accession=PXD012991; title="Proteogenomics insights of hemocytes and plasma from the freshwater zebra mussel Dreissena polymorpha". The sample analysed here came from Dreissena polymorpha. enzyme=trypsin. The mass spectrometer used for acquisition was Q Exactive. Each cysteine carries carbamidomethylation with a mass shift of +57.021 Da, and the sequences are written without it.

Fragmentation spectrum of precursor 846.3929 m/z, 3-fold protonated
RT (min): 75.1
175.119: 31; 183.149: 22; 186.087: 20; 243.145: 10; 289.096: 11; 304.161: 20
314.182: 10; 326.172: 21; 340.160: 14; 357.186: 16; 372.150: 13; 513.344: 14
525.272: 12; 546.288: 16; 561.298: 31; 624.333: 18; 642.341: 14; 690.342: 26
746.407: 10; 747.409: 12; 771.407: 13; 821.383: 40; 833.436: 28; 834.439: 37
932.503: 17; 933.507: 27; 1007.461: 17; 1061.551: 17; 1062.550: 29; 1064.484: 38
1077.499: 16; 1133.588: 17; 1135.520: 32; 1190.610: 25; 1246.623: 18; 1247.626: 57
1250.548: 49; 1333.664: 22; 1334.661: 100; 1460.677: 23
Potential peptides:
#1 EGDKIVFCQPIDAGWMEGTVER, high
Theoretical neutral mass: 2536.1726 Da
Intensity explained: 42%
Order not fixed by the main ion series: E1-V6, F7-Q9, P10-I11, G18-V20
Assigned peaks:
ion	m/z
y1	175.119
y2	304.161
y5	561.298
y6	690.342
y7	821.383
y8	1007.461
y9	1064.484
y10	1135.520
y11	1250.548
y13	1460.677
b6	642.341
b9	1077.499
b5-H2O	525.272
b6-H2O	624.333
b7-H2O	771.407
int(PID)	326.172